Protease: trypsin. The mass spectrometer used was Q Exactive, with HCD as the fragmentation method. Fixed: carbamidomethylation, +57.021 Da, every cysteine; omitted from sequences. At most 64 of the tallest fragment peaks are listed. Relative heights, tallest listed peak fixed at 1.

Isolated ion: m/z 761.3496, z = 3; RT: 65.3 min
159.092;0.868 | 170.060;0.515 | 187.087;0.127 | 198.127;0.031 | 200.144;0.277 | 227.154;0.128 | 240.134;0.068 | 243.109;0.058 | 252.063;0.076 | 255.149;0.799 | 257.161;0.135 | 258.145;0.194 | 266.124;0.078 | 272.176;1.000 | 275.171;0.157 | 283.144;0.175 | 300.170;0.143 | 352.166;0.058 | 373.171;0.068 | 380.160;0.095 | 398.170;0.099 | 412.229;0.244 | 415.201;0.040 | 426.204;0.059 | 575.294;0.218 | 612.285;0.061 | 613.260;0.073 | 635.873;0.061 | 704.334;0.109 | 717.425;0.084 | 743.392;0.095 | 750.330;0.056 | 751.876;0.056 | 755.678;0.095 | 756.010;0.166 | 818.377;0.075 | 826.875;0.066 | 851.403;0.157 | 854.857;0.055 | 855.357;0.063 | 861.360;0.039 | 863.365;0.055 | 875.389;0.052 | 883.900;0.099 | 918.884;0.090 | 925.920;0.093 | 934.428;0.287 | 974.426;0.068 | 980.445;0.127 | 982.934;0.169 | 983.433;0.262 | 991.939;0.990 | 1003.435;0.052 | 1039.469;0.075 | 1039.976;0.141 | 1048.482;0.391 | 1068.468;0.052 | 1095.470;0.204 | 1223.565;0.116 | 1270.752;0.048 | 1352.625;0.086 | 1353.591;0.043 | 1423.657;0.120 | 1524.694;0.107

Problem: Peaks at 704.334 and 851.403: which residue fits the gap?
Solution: gap=147.069; residue=phenylalanine (F); residue mass=147.068

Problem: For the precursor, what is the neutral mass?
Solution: 2281.027 Da, found by subtracting 1.00728 from the m/z and multiplying the difference by 3.

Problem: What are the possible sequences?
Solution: WLDTNQTAEKDEFEYHQK
Confidence: 99%

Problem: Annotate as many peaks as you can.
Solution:
272.176: a2+
991.939: y16++
159.092: imm(W)
1048.482: y17++
934.428: y15++
983.433: y16-NH3++
412.229: y3+
575.294: y4+
1095.470: y8+
258.145: y2-NH3+
982.934: y16-H2O++
756.010: precursor-NH3+++ 13C
275.171: y2+
851.403: y6+
300.170: b2+
1039.976: y17-H2O++ 13C
257.161: y2-H2O+
980.445: y7+
1423.657: y11+
1223.565: y9+
704.334: y5+
1524.694: y12+
883.900: y14++
755.678: precursor-NH3+++
266.124: HQ internal
1039.469: y17-H2O++
613.260: b5-NH3+
373.171: EKD internal
826.875: y13++
612.285: y9++
426.204: y6++
243.109: NQ internal
875.389: y14-NH3++
1068.468: b17++
415.201: b3+

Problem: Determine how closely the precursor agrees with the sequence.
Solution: We calculate m/z 761.3502, so the error is -0.8 ppm.

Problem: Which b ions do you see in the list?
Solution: b2, b3 and b17.

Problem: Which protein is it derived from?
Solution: Uncharacterized protein (NEMVEDRAFT_v1g189485, A7SG65), residues 582 to 599.